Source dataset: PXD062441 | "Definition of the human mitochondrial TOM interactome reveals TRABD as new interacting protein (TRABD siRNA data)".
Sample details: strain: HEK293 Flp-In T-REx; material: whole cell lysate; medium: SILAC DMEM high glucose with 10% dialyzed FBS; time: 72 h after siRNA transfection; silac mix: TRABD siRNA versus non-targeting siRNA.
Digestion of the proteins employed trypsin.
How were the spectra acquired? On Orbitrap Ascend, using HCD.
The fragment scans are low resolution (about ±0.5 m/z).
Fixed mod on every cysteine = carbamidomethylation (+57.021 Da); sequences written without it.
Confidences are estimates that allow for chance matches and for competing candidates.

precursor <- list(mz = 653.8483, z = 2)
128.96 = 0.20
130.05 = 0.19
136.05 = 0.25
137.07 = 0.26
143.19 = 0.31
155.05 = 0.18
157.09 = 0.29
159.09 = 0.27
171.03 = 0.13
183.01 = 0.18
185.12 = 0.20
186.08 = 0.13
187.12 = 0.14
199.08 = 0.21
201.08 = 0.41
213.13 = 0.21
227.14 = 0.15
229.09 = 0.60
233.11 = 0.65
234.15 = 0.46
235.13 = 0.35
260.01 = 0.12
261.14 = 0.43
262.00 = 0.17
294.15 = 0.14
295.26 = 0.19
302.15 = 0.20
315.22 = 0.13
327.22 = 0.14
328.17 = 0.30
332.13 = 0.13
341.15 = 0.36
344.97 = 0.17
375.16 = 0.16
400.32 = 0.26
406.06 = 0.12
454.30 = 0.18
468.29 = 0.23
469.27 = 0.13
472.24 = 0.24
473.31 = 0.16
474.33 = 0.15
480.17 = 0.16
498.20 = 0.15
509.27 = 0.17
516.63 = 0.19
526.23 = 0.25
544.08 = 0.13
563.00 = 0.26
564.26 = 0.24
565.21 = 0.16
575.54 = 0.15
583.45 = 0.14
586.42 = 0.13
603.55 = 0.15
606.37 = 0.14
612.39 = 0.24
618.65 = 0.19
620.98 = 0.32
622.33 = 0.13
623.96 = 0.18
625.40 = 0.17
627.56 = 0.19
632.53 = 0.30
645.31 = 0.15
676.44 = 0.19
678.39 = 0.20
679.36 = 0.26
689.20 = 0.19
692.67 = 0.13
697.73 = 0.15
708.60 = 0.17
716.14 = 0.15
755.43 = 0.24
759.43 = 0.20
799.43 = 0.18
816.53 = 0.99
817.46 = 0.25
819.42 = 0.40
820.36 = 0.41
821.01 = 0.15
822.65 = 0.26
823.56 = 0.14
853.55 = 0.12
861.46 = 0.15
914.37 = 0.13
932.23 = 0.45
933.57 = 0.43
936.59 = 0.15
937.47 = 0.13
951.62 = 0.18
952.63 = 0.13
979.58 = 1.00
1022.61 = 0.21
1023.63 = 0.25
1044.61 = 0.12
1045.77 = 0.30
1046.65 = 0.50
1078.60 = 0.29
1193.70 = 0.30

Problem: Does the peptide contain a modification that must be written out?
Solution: Yes, the following: a heavy SILAC label on K11.

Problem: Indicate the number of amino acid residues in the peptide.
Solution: It contains 11 residues.

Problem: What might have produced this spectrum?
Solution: IDVYGFSALWK(+8) (very strong, 99%)

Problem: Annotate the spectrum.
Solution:
136.05: immonium Y
155.05: y_1
159.09: immonium W
201.08: a_2
229.09: b_2
328.17: b_3
341.15: y_2
454.30: y_3
612.39: y_5
759.43: y_6
799.43: y_7-NH3
816.53: y_7
817.46: y_7 isotope
979.58: y_8
1078.60: y_9
1193.70: y_10

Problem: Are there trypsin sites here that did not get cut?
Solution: There are none.